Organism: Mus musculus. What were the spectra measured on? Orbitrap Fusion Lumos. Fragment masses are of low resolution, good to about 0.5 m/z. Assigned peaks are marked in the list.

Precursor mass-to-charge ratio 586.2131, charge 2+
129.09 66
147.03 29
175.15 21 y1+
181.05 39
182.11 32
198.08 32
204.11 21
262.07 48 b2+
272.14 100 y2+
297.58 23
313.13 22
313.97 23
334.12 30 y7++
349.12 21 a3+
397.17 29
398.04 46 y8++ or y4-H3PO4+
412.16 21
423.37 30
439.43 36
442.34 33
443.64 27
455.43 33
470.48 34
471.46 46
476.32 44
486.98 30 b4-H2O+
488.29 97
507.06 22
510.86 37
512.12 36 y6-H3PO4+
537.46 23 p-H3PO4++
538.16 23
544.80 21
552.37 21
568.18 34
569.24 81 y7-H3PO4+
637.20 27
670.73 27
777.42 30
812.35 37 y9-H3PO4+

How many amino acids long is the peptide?
It has 11 residues.

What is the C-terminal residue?
Residue: arginine (R).

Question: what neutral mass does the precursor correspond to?
1170.412 Da, i.e. (m/z − 1.00728) × 2.

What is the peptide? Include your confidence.
NM[Oxidation]DQGGGGS[Phospho]PR [0.99]

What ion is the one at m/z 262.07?
mz=262.07; ion=b2+; description=the first 2 residues (NM), charge 1+

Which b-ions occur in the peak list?
b2.

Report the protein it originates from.
Ubiquitin carboxyl-terminal hydrolase 24 (Usp24, B1AY13), residues 1932 to 1942.

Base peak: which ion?
The peak at m/z 272.14 is y2+: the last 2 residues (PR), charge 1+.